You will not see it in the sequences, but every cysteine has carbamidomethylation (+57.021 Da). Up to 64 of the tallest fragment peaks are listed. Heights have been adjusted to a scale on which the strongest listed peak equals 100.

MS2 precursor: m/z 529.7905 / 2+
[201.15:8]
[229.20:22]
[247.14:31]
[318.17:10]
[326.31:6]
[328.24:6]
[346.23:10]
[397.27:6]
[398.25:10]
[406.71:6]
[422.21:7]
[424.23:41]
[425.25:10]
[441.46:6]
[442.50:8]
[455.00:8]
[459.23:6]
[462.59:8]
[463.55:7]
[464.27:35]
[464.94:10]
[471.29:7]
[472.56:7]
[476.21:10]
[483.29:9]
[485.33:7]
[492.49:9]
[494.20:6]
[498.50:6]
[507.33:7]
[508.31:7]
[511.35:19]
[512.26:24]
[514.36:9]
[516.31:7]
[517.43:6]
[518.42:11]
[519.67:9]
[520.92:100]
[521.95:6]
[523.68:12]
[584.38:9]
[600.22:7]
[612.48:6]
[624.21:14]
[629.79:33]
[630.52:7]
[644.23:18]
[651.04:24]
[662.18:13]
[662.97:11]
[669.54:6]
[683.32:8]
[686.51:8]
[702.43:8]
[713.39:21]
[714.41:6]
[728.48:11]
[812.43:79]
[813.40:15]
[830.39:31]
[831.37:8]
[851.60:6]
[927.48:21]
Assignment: DLKDQIVDL, 99%
Modifications: none; Molecular formula: C46H79N11O17; Precursor mass error: +0.9 ppm; Cleavages seen: 6 of 8; Protein: Keratin, type I cytoskeletal 9 (KRT9, P35527); Residues: 210-218; Protein's organism: Homo sapiens; Observed mass: 1057.566 Da; Order not shown by the fragments: D1-L2, D4-Q5
Annotated peaks: a2 = 201.15; b2 = 229.20; y2 = 247.14; y3-H2O = 328.24; y3 = 346.23; y4 = 459.23; b8++ = 464.27; parent-H2O++ = 520.92; b5 = 600.22; y6 = 702.43; b6 = 713.39; b6 isotope = 714.41; b7 = 812.43; y7 = 830.39; y7 isotope = 831.37; b8 = 927.48

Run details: The sample derives from Homo sapiens. Conditions of this sample: method: Orbitrap Fusion Lumos, chymotrypsin digest, CID. Digestion protease: chymotrypsin. MS2 fragmentation method: CID. Low-resolution MS/MS; allow 0.5 m/z on fragment masses.